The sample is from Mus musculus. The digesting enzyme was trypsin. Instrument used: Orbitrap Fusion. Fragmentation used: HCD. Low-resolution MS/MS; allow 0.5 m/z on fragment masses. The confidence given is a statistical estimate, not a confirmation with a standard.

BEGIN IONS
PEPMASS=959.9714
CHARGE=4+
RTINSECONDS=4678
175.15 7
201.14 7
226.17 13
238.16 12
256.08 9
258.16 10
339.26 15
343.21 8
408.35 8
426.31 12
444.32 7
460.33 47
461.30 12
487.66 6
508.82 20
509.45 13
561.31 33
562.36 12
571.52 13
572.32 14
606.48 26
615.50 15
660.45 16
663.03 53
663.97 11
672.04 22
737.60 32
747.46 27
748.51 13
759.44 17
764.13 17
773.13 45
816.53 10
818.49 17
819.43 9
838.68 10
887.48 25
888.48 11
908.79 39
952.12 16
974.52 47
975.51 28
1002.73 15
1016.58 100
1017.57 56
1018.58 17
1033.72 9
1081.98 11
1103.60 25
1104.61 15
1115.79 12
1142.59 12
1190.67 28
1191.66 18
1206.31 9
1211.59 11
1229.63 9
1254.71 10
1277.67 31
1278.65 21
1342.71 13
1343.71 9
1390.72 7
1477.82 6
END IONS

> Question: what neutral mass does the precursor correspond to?
Applying (m/z − 1.00728) × 4 yields 3835.856 Da.

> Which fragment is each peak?
175.15 -> y1, 460.33 -> y4, 561.31 -> y5, 660.45 -> y6, 747.46 -> y7, 818.49 -> y8, 1016.58 -> y10, 508.82 -> y10++, 1103.60 -> y11, 1190.67 -> y12, 1277.67 -> y13, 1390.72 -> y14, 1477.82 -> y15, 952.12 -> y19++, 1081.98 -> y22++, 759.44 -> b7, 816.53 -> b8, 887.48 -> b9, 974.52 -> b10, 487.66 -> b10++, 1142.59 -> b12, 1229.63 -> b13, 615.50 -> b13++, 1342.71 -> b14, 672.04 -> b14++, 737.60 -> b15++, 773.13 -> b16++, 838.68 -> b17++, 258.16 -> y2-H2O, 1211.59 -> b13-H2O, 908.79 -> y18++ or b19-H2O++, 1002.73 -> y20++ or b21-H2O++, 461.30 -> y4 13C, 562.36 -> y5 13C, 748.51 -> y7 13C, 819.43 -> y8 13C, 888.48 -> b9 13C, 975.51 -> b10 13C, 1017.57 -> y10 13C, 1104.61 -> y11 13C, 1191.66 -> y12 13C, 1278.65 -> y13 13C, 1343.71 -> b14 13C

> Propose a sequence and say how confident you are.
RDISASEGASPASLMAMGTTSPQLSLSSSPTASVTPSTR
ID confidence: 99%
Other candidates: none

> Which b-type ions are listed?
b7, b8, b9, b10, b12, b13, b14, b15, b16 and b17.